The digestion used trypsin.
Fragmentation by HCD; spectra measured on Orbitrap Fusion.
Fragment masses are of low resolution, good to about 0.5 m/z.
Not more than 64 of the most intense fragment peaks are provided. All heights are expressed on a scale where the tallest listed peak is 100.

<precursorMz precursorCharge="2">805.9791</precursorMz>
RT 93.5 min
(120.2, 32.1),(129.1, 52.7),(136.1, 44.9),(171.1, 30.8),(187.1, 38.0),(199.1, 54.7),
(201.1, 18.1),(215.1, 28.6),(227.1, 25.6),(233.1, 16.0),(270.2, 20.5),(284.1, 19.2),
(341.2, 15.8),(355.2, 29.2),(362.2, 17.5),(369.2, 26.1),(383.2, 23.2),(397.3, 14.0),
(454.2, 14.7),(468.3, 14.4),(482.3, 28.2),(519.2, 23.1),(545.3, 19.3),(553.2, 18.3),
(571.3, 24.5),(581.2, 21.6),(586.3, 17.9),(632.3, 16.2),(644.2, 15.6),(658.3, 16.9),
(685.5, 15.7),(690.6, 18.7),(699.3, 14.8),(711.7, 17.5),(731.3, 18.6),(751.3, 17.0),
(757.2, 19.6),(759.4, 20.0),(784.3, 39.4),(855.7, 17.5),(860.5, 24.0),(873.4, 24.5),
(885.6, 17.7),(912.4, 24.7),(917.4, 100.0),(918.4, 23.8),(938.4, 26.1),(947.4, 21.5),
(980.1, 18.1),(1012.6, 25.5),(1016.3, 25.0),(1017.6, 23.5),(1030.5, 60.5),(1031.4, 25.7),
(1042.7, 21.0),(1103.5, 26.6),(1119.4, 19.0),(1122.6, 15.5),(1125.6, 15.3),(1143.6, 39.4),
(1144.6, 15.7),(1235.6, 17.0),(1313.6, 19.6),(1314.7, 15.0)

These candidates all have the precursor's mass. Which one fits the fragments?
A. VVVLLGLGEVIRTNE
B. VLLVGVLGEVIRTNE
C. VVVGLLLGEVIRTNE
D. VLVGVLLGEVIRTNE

Selected: C, VVVGLLLGEVIRTNE. Counting the matched b and y ions gives 11 for A, 10 for B, 14 for C and 12 for D.

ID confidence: 99%
Assigned peaks:
519.2 y4+
632.3 y5+
731.3 y6+
860.5 y7+
917.4 y8+
1030.5 y9+
1143.6 y10+
1313.6 y12+
199.1 b2+
355.2 b4+
468.3 b5+
751.3 b8+
1125.6 y10-H2O+
171.1 a2+
270.2 a3+
918.4 y8+ iso1
1031.4 y9+ iso1
1144.6 y10+ iso1
1314.7 y12+ iso1